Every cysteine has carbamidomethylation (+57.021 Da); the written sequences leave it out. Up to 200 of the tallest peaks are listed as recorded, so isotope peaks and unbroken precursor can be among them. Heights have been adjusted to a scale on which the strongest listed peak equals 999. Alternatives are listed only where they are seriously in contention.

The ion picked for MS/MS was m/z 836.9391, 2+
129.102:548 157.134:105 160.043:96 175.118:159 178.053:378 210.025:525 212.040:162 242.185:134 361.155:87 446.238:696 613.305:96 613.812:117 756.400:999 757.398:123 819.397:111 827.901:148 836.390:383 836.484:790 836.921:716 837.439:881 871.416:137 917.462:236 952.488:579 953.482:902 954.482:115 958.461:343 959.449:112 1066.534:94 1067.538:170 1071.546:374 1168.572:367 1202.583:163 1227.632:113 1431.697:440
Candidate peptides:
  LKTQMLSDPNVPSSR: 0.99
Modifications: none | Molecular formula: C70H121N21O24S | Theoretical neutral mass: 1671.8614 Da | Precursor mass error: +1.3 ppm | Explained intensity: 35% | Cleavages seen: 8 of 14 | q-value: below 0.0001 | Observed mass: 1671.864 Da | Stretches of unproven order: L1-K2, T3-Q4, P9-V11, P12-S14
Interpreted peaks: 175.118 [y1], 242.185 [b2], 361.155 [int(TQM)], 446.238 [y4], 756.400 [y7], 757.398 [y7+i], 871.416 [y8], 917.462 [b8], 958.461 [y9], 1071.546 [y10], 1202.583 [y11], 1227.632 [b11], 1431.697 [y13]

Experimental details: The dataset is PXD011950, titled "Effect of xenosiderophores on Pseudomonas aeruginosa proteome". organism=Pseudomonas aeruginosa PAO1. Digestion was done with trypsin. The spectra were recorded on Q Exactive.